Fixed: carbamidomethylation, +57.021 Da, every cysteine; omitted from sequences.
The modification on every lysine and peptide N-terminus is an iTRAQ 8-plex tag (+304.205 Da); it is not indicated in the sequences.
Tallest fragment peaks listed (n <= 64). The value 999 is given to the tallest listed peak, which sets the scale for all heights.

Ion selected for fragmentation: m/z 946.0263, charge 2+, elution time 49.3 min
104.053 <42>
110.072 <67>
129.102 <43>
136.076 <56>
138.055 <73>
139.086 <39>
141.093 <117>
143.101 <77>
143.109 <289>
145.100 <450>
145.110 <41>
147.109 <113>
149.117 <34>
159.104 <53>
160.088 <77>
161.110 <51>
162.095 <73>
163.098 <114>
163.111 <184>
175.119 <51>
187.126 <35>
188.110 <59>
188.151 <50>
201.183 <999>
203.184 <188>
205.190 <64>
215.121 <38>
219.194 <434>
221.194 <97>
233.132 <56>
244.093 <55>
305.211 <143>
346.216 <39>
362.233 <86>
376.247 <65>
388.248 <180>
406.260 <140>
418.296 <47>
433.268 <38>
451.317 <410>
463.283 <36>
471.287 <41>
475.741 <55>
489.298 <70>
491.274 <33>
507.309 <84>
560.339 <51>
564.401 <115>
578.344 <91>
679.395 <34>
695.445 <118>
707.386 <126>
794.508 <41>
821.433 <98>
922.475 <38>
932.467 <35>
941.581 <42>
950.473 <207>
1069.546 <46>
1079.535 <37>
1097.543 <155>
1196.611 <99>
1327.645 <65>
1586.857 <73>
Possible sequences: {"TTAENEFVMLK": "near certain"}
Theoretical neutral mass: 1890.0382 Da
Precursor mass error: -0.1 ppm
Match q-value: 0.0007
From protein: Keratin, type II cytoskeletal 5 (KRT5, P13647)
Position in protein: 266-276
What each peak is:
451.317  y1
950.473  b6
1097.543  b7
305.211  intact tag
406.260  b1
707.386  b4
695.445  y3
564.401  y2
1196.611  b8
821.433  b5
578.344  b3
507.309  b2
489.298  b2-H2O
1327.645  b9
560.339  b3-H2O
1069.546  a7
941.581  y5
104.053  imm M
794.508  y4
471.287  y5++
922.475  a6
1079.535  b7-H2O
932.467  b6-H2O
679.395  a4

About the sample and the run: The sample is from Homo sapiens. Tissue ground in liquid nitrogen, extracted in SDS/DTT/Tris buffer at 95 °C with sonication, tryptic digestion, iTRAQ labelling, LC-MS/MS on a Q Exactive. Recorded for this sample: material: uterosacral ligament connective tissue. Proteins were proteolysed with trypsin. Source instrument: Q Exactive.